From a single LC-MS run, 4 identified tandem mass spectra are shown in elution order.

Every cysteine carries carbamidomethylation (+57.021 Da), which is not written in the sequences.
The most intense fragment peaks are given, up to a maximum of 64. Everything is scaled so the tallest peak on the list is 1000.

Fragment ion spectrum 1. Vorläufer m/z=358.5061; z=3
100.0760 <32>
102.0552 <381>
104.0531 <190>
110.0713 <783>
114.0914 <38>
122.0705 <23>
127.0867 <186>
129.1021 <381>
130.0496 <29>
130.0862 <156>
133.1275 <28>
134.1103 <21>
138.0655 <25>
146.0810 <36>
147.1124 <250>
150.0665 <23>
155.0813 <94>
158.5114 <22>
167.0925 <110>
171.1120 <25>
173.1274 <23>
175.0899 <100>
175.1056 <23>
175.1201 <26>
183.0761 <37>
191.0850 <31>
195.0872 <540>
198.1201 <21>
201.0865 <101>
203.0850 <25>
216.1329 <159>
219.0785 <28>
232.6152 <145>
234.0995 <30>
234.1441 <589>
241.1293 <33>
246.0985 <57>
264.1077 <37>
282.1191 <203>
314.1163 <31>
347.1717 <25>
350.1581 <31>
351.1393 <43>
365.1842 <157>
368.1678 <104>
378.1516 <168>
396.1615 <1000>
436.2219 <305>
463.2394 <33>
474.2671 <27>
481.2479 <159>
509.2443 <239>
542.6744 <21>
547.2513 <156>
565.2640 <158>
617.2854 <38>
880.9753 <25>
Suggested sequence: HGSNIEAMSK (secure, 99%)
Precursor mass error: -0.6 ppm
Peak identities: 147.1124 = y1, 234.1441 = y2, 365.1842 = y3, 436.2219 = y4, 565.2640 = y5, 195.0872 = b2, 282.1191 = b3, 396.1615 = b4, 509.2443 = b5, 129.1021 = y1-H2O, 130.0862 = y1-NH3, 216.1329 = y2-H2O, 347.1717 = y3-H2O, 547.2513 = y5-H2O, 264.1077 = b3-H2O, 378.1516 = b4-H2O, 167.0925 = a2, 368.1678 = a4, 481.2479 = a5, 175.0899 = internal AM-CO, 183.0761 = internal EA-H2O, 191.0850 = internal MS-CO, 201.0865 = internal EA, 203.0850 = internal AM, 219.0785 = internal MS, 102.0552 = immonium E, 104.0531 = immonium M, 110.0713 = immonium H

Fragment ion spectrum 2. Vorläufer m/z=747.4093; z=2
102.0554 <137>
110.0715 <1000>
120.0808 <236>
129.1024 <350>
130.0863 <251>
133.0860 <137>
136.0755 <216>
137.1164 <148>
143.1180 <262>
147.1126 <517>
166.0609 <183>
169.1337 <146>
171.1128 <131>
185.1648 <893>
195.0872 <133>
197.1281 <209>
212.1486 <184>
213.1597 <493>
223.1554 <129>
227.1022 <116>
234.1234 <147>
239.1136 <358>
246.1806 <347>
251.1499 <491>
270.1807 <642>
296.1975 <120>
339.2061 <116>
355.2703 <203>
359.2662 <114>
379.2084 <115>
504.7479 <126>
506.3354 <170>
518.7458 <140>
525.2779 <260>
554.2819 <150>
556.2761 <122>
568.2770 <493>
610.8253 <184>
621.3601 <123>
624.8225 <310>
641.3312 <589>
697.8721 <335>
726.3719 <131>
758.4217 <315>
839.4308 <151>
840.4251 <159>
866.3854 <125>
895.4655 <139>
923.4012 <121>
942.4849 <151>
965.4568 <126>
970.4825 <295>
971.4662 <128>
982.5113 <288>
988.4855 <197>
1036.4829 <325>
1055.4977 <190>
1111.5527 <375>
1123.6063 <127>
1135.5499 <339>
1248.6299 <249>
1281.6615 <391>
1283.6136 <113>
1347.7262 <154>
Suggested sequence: VLGIESHHDFLVK (secure, 99%)
Precursor mass error: +0.2 ppm
Peak identities: 147.1126 = y1, 246.1806 = y2, 359.2662 = y3, 506.3354 = y4, 621.3601 = y5, 758.4217 = y6, 982.5113 = y8, 1111.5527 = y9, 556.2761 = y9++, 1281.6615 = y11, 641.3312 = y11++, 697.8721 = y12++, 213.1597 = b2, 270.1807 = b3, 988.4855 = b9, 1135.5499 = b10, 568.2770 = b10++, 1248.6299 = b11, 624.8225 = b11++, 129.1024 = y1-H2O, 130.0863 = y1-NH3, 970.4825 = b9-H2O, 185.1648 = a2, 143.1180 = internal LG-CO, 171.1128 = internal LG, 102.0554 = immonium E, 110.0715 = immonium H, 120.0808 = immonium F

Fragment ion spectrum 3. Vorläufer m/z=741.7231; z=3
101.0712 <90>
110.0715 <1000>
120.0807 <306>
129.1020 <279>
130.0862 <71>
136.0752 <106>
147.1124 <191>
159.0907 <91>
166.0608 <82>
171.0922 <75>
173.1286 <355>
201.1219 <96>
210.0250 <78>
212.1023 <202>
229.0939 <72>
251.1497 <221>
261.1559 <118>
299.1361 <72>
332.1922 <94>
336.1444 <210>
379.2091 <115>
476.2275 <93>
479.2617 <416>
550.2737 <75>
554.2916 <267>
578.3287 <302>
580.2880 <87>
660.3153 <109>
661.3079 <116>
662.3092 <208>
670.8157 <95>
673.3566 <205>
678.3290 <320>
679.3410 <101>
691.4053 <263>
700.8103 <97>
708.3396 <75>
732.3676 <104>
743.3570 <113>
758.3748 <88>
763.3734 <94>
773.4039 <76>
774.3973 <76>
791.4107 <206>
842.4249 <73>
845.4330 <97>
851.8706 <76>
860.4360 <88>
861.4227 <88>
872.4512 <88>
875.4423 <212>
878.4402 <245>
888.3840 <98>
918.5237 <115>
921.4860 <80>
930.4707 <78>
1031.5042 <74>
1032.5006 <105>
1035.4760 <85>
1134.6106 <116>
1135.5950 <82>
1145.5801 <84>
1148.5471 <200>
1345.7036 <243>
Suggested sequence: QHLNGQISPNSENLIVFANK (secure, 99%)
Precursor mass error: +1.4 ppm
Peak identities: 147.1124 = y1, 261.1559 = y2, 332.1922 = y3, 479.2617 = y4, 578.3287 = y5, 691.4053 = y6, 918.5237 = y8, 1134.6106 = y10, 1345.7036 = y12, 673.3566 = y12++, 773.4039 = y14++, 379.2091 = b3, 550.2737 = b5, 678.3290 = b6, 791.4107 = b7, 878.4402 = b8, 129.1020 = y1-H2O, 130.0862 = y1-NH3, 476.2275 = b4-NH3, 660.3153 = b6-H2O, 661.3079 = b6-NH3, 774.3973 = b7-NH3, 860.4360 = b8-H2O, 861.4227 = b8-NH3, 580.2880 = b11-NH3++, 758.3748 = b14-NH3++, 101.0712 = a1, 173.1286 = internal IS-CO, 201.1219 = internal IS, 212.1023 = internal PN, 251.1497 = internal HL, 299.1361 = internal SPN, 110.0715 = immonium H, 120.0807 = immonium F

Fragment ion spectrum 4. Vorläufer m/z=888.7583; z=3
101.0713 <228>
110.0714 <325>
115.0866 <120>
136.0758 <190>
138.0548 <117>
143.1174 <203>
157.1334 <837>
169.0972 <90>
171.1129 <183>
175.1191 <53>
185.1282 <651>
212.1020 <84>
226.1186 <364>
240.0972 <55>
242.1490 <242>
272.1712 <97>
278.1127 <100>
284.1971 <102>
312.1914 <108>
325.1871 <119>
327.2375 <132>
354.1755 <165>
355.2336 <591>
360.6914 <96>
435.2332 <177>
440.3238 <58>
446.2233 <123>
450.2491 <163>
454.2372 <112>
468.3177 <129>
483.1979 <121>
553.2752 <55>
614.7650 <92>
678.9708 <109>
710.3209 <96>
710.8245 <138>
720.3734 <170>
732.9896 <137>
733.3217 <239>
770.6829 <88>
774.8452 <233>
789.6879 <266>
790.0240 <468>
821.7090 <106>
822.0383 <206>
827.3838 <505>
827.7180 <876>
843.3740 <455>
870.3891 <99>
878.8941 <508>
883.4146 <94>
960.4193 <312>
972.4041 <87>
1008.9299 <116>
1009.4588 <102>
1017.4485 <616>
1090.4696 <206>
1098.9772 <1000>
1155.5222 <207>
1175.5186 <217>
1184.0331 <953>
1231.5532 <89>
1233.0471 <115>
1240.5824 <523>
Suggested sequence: AIIGLYNYAHEMTHGASDREYPR (secure, 99%)
Precursor mass error: -0.7 ppm
Peak identities: 175.1191 = y1, 272.1712 = y2, 435.2332 = y3, 720.3734 = y5, 360.6914 = y5++, 710.3209 = y12++, 774.8452 = y13++, 843.3740 = y14++, 878.8941 = y15++, 960.4193 = y16++, 1017.4485 = y17++, 1098.9772 = y18++, 1155.5222 = y19++, 1184.0331 = y20++, 789.6879 = y20+++, 1240.5824 = y21++, 185.1282 = b2, 355.2336 = b4, 468.3177 = b5, 870.3891 = y15-NH3++, 1008.9299 = y17-NH3++, 1090.4696 = y18-NH3++, 1175.5186 = y20-NH3++, 1231.5532 = y21-H2O++, 827.3838 = b15-H2O++, 157.1334 = a2, 327.2375 = a4, 440.3238 = a5, 143.1174 = internal IG-CO, 171.1129 = internal IG, 278.1127 = internal YN, 284.1971 = internal IIG, 110.0714 = immonium H, 136.0758 = immonium Y, 710.8245 = y12++ isotope, 790.0240 = y20+++ isotope

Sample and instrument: Source organism: Homo sapiens. Recorded for this sample: material: cultured cells; method: SILAC triplex (light, medium, heavy), Q Exactive HCD DDA; mixed cell types: embryonic stem cells, embryonic stem cell-derived MSC, bone marrow-derived MSC; extract: nuclear protein fraction; fraction: 7. enzyme=trypsin. Fragmentation | HCD.